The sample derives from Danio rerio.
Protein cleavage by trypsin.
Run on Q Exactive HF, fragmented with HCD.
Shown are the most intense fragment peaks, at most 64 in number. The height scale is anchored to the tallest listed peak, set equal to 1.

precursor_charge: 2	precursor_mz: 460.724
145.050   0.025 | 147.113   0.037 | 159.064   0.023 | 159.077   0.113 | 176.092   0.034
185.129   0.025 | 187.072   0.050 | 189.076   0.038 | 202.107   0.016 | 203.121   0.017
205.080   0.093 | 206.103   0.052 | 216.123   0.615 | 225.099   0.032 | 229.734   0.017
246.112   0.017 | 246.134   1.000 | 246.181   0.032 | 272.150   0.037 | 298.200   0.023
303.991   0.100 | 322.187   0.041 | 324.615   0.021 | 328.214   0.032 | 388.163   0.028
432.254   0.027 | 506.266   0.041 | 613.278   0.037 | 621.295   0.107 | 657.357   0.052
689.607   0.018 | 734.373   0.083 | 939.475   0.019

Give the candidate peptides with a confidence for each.
DALDMEVK
Posterior probability: 0.99
Could also be: none

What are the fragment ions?
147.113 is y1; 246.181 is y2; 506.266 is y4; 621.295 is y5; 734.373 is y6; 187.072 is b2; 159.077 is a2

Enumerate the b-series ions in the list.
b2.

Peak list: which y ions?
y1, y2, y4, y5 and y6.

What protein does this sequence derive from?
SH3 domain-containing GRB2-like 2a, endophilin A1 (sh3gl2a, Q803T6), residues 129 to 136.

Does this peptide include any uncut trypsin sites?
No missed cleavages.